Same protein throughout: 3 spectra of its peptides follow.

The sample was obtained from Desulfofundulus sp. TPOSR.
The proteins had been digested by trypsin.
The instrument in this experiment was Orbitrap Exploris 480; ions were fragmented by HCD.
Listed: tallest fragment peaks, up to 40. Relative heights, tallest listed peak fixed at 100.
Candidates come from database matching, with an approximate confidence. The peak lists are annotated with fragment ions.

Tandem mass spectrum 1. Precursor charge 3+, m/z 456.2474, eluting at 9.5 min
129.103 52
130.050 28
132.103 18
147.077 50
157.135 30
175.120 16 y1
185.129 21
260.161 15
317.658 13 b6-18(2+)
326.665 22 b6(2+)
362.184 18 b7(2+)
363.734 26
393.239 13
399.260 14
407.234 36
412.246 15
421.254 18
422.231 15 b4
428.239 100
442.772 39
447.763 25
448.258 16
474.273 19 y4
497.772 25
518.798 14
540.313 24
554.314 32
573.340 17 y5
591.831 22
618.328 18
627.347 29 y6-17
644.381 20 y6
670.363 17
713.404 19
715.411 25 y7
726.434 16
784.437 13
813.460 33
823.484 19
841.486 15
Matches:
  RAGHTEAAVDLAR [0.99]

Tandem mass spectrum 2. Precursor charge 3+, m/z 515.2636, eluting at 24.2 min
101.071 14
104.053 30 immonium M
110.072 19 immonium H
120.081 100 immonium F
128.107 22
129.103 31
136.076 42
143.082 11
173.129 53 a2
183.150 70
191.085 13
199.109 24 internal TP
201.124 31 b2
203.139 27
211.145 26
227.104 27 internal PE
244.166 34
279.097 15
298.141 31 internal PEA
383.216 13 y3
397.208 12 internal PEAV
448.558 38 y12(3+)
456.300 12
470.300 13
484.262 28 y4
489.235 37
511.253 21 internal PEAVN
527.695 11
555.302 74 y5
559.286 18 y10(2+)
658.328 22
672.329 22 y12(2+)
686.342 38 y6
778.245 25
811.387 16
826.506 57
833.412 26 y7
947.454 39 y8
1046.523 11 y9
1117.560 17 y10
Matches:
  VTPEAVNFMATHAR [0.99]

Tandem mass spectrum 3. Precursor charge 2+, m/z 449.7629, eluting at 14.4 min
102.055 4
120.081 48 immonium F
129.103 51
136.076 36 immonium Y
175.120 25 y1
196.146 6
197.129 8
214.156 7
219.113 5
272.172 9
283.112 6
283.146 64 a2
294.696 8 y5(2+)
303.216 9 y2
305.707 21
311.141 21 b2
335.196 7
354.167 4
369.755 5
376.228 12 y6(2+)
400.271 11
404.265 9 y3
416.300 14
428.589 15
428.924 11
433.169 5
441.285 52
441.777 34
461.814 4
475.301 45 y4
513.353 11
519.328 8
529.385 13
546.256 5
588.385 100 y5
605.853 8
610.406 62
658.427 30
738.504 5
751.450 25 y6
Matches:
  FYLATKR [0.99]
Likely co-fragmented peptide: M[Oxidation]YDALKPIKPR (3+, m/z 449.92): 272.172 y2; 400.271 y3; 513.353 y4; 610.406 y5; 738.504 y6

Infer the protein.
Riboflavin biosynthesis protein RibBA (ribBA, A0A1M6KFX9, Desulfofundulus thermosubterraneus).

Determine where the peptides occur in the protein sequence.
VTPEAVNFMATHAR (42-55), RAGHTEAAVDLAR (141-153), FYLATKR (385-391).

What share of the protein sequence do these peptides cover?
8% of the protein: 34 of 405 residues.